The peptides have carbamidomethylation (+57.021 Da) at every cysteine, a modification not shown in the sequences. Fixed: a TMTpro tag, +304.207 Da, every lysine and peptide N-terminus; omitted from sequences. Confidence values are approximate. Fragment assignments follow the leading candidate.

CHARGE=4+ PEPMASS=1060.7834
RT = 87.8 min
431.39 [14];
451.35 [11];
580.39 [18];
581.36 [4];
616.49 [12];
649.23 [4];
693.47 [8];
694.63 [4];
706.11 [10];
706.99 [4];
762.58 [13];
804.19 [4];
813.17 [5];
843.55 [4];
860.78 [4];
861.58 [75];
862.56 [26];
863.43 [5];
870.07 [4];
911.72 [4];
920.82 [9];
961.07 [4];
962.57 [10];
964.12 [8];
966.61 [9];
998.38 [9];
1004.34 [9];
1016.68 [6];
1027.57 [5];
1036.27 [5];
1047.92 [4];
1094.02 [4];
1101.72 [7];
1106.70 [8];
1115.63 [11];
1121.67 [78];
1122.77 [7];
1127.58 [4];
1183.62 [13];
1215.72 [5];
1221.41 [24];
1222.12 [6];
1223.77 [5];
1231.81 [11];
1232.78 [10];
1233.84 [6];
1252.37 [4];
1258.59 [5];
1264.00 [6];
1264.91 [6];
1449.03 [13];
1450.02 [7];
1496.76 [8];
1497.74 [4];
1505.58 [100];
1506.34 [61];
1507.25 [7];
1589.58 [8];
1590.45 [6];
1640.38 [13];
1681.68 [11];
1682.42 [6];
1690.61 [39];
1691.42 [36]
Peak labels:
451.35  y1+
580.39  y2+
693.47  y3+
861.58  y5+
431.39  y5++
962.57  y6+
1231.81  y9+
616.49  y9++
706.11  b11++
762.58  b12++
813.17  b13++
920.82  b15++
964.12  b16++
1036.27  b18++
1101.72  b19++
1223.77  b21++
1252.37  b22++
1449.03  b25++
1505.58  b26++
1589.58  b28++
1690.61  b30++
843.55  y5-H2O+
581.36  y2+ isotope
694.63  y3+ isotope
862.56  y5+ isotope
1232.78  y9+ isotope
Candidate peptides:
1. GHDLSPLASDILTNTSGSMDEGDDYLPATTPALEK: near certain, 99%
Mods: only the fixed ones
Calculated monoisotopic mass: 4239.1026 Da
Precursor mass error: +0.4 ppm
Matched intensity: 51%
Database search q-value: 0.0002
Protein match: Microtubule-associated protein 2 (MAP2, P11137)
Position in protein: 721-755
Species: Homo sapiens
Stretches of unproven order: G1-I11, N14-T15, G17-S18, D20-E21, D23-Y25, P27-A28, P31-A32

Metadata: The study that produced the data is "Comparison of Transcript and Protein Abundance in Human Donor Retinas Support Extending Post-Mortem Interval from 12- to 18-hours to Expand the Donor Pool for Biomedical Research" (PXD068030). Derived from Homo sapiens. Recorded for this sample: material: retina (macular punch inferior to fovea); mixed in multiplex: post-mortem interval 12 h and 18 h, 7 donors; fraction: high pH fraction 24% acetonitrile. Protease used: trypsin. Mass spectrometer: Orbitrap Eclipse. Fragmentation method: CID. Fragment tolerance: 0.5 m/z.